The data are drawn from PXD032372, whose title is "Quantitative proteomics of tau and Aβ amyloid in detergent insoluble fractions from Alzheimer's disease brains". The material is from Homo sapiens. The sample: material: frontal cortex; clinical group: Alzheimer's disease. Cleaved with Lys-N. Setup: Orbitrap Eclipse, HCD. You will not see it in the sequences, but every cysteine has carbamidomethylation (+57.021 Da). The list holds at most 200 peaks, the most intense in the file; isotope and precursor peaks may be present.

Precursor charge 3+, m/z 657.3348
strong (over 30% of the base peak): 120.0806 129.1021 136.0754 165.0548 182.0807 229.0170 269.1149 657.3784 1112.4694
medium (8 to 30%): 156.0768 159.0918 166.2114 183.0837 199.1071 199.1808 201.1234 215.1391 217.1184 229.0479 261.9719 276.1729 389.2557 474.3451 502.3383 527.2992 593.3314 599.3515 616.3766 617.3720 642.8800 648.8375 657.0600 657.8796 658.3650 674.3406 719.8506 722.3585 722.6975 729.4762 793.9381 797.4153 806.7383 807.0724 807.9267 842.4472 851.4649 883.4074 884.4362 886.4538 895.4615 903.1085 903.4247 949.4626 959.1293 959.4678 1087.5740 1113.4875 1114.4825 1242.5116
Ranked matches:
1. KFLINLEGGDIREESSY	high
Chemical formula: C87H136N22O30
Protein match: Isoleucine--tRNA ligase, mitochondrial (IARS2, Q9NSE4)
Residues: 959-975
Taxon: Homo sapiens
Residues the ladder does not order: K1-F2, G8-D10, I11-E14
Marked peaks: 136.08 is imm Y, 182.08 is y1, 1112.47 is y10, 120.08 is imm F, 269.11 is y2, 616.38 is b5, 599.35 is b5-NH3, 1087.57 is b10, 729.48 is b6, 883.41 is y7, 842.45 is b15-H2O^2, 807.93 is b14^2, 886.45 is b16-NH3^2, 502.34 is b4, 389.26 is b3, 276.17 is b2, 474.35 is a4, 183.08 is y1 iso1